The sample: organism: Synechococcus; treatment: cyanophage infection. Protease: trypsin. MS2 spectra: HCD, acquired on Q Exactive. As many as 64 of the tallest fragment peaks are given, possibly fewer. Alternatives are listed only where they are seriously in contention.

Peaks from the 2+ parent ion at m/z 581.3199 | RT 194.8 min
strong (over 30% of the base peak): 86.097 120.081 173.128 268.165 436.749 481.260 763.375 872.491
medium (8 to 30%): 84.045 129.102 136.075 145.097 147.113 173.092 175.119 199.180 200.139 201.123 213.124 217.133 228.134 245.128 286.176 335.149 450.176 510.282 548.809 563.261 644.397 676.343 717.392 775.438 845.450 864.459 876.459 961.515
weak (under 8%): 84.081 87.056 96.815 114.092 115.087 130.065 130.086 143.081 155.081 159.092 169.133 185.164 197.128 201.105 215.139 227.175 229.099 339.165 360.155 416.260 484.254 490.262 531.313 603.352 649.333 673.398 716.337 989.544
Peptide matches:
1. ATLLSLLDC(cam)R (confidence 0.99)
Mods: carbamidomethylation on C9
Chemical formula: C49H88N14O16S
Theoretical neutral mass: 1160.6223 Da
Precursor error: +2.5 ppm
Bond coverage: 8 of 9
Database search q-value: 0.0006
Residues whose order the peaks leave open: A1-T2
Peaks accounted for:
ion	m/z
immonium L/I	86.097
a2	145.097
b2-18	155.081
b2	173.092
y1	175.119
b3-18	268.165
b3	286.176
y2	335.149
y3	450.176
y4	563.261
y5	676.343
y6	763.375
y7	876.459
y8	989.544